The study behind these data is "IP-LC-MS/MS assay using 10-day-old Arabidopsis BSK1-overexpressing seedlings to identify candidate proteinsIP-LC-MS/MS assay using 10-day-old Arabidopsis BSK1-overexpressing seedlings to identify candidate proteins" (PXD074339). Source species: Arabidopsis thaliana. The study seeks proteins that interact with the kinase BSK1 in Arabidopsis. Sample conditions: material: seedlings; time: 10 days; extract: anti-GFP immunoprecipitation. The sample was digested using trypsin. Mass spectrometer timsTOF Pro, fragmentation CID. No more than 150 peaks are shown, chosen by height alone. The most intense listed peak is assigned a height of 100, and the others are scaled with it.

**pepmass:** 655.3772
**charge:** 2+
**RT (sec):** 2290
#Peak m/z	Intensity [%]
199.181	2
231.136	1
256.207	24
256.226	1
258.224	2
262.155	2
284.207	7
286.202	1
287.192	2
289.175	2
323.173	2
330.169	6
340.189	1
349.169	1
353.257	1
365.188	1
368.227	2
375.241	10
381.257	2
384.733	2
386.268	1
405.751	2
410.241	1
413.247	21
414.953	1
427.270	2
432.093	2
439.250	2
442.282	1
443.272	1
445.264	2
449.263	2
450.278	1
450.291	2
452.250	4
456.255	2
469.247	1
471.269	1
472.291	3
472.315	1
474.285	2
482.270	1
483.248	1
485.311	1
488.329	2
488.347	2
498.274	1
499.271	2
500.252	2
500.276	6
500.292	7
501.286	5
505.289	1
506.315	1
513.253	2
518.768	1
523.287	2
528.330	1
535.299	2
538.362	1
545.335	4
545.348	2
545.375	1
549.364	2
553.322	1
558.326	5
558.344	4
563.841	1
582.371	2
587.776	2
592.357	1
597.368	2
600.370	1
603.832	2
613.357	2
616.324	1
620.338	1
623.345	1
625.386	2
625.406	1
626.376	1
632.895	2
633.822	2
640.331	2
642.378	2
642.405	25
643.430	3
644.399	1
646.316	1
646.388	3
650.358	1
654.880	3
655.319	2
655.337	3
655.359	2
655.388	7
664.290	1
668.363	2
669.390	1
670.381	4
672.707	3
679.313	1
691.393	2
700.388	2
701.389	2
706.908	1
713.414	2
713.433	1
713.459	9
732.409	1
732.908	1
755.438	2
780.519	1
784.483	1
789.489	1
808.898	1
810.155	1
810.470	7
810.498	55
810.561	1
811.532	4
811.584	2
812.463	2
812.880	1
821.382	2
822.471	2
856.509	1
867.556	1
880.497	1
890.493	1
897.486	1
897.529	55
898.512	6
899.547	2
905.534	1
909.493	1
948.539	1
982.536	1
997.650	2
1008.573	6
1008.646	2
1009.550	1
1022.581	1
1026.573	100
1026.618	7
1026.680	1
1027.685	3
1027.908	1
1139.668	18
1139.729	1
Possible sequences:
#1 [Carbamidomethyl]-LIESPAPGIISR (0.70)
#2 other (0.30)
Neutral mass: 1308.740 Da
Explained peaks: a2 (256.21), y2 (262.16), internal IES (330.17), y3 (375.24), internal PGII (381.26), y8++ (405.75), b3 (413.25), y9++ (449.26), b4-H2O (482.27), y4 (488.33), b4 (500.28), y5-NH3 (528.33), y5 (545.34), y6-NH3 (625.39), y6 (642.41), parent-H2O++ (646.39), b6-H2O (650.36), parent++ (655.39), b6 (668.36), y7 (713.43), y8 (810.50), y9-NH3 (880.50), y9 (897.53), y10-H2O (1008.57), y10-NH3 (1009.55), y10 (1026.57), y11 (1139.67)